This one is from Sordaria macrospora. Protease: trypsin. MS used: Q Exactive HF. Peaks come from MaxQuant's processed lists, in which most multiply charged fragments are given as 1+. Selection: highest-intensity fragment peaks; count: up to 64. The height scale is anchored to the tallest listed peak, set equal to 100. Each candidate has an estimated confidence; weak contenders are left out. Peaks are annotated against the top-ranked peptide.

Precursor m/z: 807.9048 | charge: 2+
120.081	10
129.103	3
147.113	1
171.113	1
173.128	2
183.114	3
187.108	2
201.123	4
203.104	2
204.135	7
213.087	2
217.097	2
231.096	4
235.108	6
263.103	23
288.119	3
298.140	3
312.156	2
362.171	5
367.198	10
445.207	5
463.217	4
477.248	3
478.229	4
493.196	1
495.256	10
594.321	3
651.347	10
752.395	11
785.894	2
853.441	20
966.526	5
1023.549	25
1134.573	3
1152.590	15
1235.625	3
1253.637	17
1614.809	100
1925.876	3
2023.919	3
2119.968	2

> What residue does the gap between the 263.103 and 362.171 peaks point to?
The residue mass of valine (V) is 99.068, which matches the gap of 99.068.

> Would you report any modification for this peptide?
The answer is no.

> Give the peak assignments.
147.113 is y1+, 204.135 is y2+, 367.198 is y3+, 495.256 is y4+, 594.321 is y5+, 651.347 is y6+, 752.395 is y7+, 853.441 is y8+, 966.526 is y9+, 1023.549 is y10+, 1152.590 is y11+, 1253.637 is y12+, 263.103 is b2+, 362.171 is b3+, 463.217 is b4+, 129.103 is y1-H2O+, 187.108 is y2-NH3+, 477.248 is y4-H2O+, 478.229 is y4-NH3+, 1134.573 is y11-H2O+, 1235.625 is y12-H2O+, 445.207 is b4-H2O+, 235.108 is a2+, 1614.809 is p+, 171.113 is internal-GL, 173.128 is internal-VT-CO, 183.114 is internal-VT-H2O, 201.123 is internal-VT, 203.104 is internal-TT, 213.087 is internal-TE-H2O, 231.096 is internal-TE, 288.119 is internal-TEG, 120.081 is F immonium

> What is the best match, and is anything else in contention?
1) FDVTEGLTTGVQYGK | 99%

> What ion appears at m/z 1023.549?
mz=1023.549; ion=y10+; description=the last 10 residues (GLTTGVQYGK), charge 1+

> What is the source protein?
Cytochrome P450 (SMACR_05258, A0A8S8ZUG8), residues 218 to 232.